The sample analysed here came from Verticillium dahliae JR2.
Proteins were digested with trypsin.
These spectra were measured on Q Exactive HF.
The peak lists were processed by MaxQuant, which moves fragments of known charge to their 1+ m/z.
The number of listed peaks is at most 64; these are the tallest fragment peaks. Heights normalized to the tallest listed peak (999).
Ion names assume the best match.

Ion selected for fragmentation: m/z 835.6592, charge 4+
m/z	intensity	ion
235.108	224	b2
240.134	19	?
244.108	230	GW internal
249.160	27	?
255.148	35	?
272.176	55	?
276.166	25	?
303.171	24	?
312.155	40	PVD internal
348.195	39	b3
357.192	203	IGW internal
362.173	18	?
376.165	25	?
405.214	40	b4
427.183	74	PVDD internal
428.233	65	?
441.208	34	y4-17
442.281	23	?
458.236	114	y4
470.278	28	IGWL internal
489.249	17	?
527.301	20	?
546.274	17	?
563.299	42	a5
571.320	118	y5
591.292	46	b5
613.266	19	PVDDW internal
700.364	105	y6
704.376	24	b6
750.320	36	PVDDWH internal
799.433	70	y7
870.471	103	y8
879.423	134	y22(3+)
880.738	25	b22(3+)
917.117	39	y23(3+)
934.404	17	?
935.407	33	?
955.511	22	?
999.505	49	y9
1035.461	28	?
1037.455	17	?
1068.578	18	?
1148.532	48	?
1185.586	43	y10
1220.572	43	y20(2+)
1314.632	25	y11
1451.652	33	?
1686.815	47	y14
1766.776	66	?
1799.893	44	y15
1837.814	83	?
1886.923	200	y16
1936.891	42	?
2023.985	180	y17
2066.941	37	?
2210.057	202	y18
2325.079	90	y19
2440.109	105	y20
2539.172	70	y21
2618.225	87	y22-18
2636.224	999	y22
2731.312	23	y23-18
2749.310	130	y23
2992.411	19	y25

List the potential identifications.
- AYIGWLPVDDWHSITRDEWEAVELPGER [0.99]

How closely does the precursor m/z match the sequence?
A theoretical m/z of 835.6572 puts the error at +2.4 ppm.